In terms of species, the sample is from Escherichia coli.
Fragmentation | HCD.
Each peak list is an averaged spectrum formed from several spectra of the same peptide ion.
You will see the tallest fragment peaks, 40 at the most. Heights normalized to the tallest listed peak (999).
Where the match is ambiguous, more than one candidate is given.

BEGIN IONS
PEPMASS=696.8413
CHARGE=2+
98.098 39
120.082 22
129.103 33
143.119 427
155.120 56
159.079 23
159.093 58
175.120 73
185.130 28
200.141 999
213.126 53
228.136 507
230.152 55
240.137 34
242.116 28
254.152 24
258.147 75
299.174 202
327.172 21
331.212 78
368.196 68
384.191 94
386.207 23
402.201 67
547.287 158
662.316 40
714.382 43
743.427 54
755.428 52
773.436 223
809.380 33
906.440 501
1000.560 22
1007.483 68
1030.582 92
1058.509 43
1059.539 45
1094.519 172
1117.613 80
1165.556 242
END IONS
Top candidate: [Carbamidomethyl]-GLASTPFDSEGVR
Assignment confidence: 99%
Modifications: carbamidomethylation on the N-terminus
Molecular formula: C59H93N17O22
Backbone bonds with an ion: 9 of 12
Protein match: Metalloprotease PmbA (pmbA, P0AFK0)
Species: Escherichia coli
Order taken from the database: G1-L2, S9-E10, G11-V12
Peak labels: 200.14 [a2], 228.14 [b2], 906.44 [y8], 1165.56 [y11], 299.17 [b3], 1094.52 [y10], 547.29 [y5], 331.21 [y3], 175.12 [y1], 368.20 [b4-H2O], 1007.48 [y9], 662.32 [y6], 809.38 [y7], 185.13 [int(LA)], 386.21 [b4], 159.08 [int(AS)], 120.08 [imm. F]